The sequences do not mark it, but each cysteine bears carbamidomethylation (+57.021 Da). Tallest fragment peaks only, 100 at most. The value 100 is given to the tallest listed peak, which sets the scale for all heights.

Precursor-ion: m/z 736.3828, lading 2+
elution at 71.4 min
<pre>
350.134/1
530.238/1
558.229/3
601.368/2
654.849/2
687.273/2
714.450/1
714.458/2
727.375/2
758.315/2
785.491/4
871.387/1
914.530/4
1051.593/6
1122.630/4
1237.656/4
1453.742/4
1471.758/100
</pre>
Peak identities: 350.134 = b3 | 530.238 = a5 | 558.229 = b5 | 601.368 = y5 | 654.849 = y12²⁺ | 687.273 = b6 | 714.450 = y6 | 727.375 = precursor-H2O²⁺ | 758.315 = b7 | 785.491 = y7 | 871.387 = b8 | 914.530 = y8 | 1051.593 = y9 | 1122.630 = y10 | 1237.656 = y11 | 1471.758 = precursor
Top candidate: YADAHEAIAELLR (very strong)
Formula: C65H102N18O21 | Intensity explained: 96% | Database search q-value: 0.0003 | Stretches of unproven order: A9-R13

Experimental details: The protease used was trypsin. What were the spectra measured on? timsTOF HT.